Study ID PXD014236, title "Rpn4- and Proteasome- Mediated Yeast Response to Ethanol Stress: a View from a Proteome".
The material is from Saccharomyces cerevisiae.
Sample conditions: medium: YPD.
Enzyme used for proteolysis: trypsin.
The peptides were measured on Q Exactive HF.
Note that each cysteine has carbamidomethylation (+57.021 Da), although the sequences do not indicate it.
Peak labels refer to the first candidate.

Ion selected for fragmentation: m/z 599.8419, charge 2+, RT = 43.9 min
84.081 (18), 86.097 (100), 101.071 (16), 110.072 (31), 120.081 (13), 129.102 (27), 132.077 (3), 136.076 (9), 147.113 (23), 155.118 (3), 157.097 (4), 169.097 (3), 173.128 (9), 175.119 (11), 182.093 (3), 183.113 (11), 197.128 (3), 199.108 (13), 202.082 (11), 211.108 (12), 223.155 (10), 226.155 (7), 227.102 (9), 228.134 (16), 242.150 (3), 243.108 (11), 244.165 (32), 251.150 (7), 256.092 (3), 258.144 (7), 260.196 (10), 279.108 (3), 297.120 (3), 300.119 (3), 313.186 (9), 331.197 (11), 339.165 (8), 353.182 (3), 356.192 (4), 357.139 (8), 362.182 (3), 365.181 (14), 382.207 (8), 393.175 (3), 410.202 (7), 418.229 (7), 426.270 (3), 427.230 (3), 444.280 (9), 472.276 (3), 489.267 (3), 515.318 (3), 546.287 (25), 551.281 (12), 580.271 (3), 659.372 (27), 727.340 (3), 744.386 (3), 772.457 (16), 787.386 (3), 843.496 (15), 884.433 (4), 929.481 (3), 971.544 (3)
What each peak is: y1 (147.113) | y2 (244.165) | y3 (331.197) | y4 (418.229) | y5 (489.267) | y6 (546.287) | y7 (659.372) | y8 (772.457) | y9 (843.496) | y10 (971.544) | b2 (228.134) | b3 (356.192) | b4 (427.230) | y1-H2O (129.102) | y2-H2O (226.155) | y3-H2O (313.186) | b2-NH3 (211.108) | b3-NH3 (339.165) | b4-NH3 (410.202) | int LGA (242.150) | int NQ (243.108) | int QALL (426.270) | imm(K-NH3) (84.081) | imm(L/I) (86.097) | imm(Q) (101.071)
Best candidate: INQALLGASSPK
Match confidence: very high
Monoisotopic mass: 1197.6717 Da; Precursor error: -2.1 ppm; Intensity explained: 60%; Backbone bonds with an ion: 10 of 11; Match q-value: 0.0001; Precursor neutral mass: 1197.669 Da; Order taken from the database: I1-N2